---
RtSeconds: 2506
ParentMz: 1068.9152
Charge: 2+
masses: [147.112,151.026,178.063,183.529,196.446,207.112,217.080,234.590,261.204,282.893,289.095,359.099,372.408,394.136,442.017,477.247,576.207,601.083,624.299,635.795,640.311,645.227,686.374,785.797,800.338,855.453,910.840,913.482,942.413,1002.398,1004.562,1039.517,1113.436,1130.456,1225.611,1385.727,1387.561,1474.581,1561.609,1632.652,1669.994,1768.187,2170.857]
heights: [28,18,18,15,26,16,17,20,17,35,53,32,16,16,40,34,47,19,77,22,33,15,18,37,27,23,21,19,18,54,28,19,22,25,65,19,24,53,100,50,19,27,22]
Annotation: 147.112 [y(1)], 217.080 [b(2)], 289.095 [C[Carbamidomethyl]Q internal], 359.099 [b(3)-H2O], 477.247 [y(4)], 576.207 [b(5)], 640.311 [y(5)], 645.227 [b(6)-H2O], 800.338 [y(6)], 1002.398 [y(8)], 1113.436 [y(9)-NH3], 1130.456 [y(9)], 1387.561 [y(11)], 1474.581 [y(12)], 1561.609 [y(13)], 1632.652 [y(14)]
Possible sequences: {"DTC[Carbamidomethyl]QASSEQQSDC[Carbamidomethyl]YGC[Carbamidomethyl]LK": "99%"}
Modifications: carbamidomethylation on C3, carbamidomethylation on C13 and carbamidomethylation on C16 | Molecular formula: C82H129N25O36S3 | Calculated monoisotopic mass: 2135.8194 Da | Protein match: Barrier-to-autointegration factor (LOC115593977, A0A671TMH3) | Species: Sparus aurata | Observed mass: 2135.816 Da

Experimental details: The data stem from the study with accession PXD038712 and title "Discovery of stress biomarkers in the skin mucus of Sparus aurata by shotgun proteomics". Organism(s): Sparus aurata. Sample conditions: material: skin mucus; treatment: repeated net-handling. Proteins were cut into peptides with trypsin. Spectra from Q Exactive.